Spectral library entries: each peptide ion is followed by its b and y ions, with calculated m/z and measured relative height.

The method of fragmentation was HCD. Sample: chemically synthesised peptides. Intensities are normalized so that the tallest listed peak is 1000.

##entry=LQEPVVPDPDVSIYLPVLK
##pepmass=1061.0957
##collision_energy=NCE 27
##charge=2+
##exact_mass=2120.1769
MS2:
242.150 (187)(b2) 371.193 (209)(b3) 456.318 (129)(y4) 567.314 (100)(b5) 569.402 (50)(y5) 622.368 (41)(y11(2+)) 666.382 (376)(b6) 728.408 (75)(y13(2+))
732.465 (65)(y6) 777.943 (50)(y14(2+)) 876.003 (217)(y16(2+)) 1243.730 (226)(y11) 1455.809 (1000)(y13) 1554.878 (95)(y14) 1750.999 (75)(y16)
END

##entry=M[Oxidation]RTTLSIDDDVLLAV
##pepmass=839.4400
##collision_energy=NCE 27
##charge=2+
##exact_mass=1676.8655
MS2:
118.086 (31)(y1) 189.123 (148)(y2) 302.207 (143)(y3) 415.292 (44)(y4) 525.250 (39)(b9(2+)) 582.764 (986)(b10(2+)) 619.323 (120)(b5) 632.298 (1000)(b11(2+))
688.840 (483)(b12(2+)) 706.355 (68)(b6) 745.382 (174)(b13(2+)) 780.901 (83)(b14(2+)) 819.439 (96)(b7) 934.466 (45)(b8) 1164.520 (322)(b10) 1263.589 (518)(b11)
1376.673 (492)(b12) 1489.757 (51)(b13)
END

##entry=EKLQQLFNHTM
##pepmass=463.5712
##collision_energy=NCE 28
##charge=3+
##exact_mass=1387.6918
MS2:
150.058 (81)(y1) 251.106 (93)(y2) 258.145 (23)(b2) 314.177 (33)(b5(2+)) 325.142 (145)(y5(2+)) 371.229 (32)(b3) 381.684 (48)(y6(2+)) 388.165 (280)(y3)
499.287 (96)(b4) 502.208 (452)(y4) 627.346 (172)(b5) 630.332 (24)(y10(2+)) 649.276 (1000)(y5) 740.430 (36)(b6) 762.360 (239)(y6) 890.419 (22)(y7)
END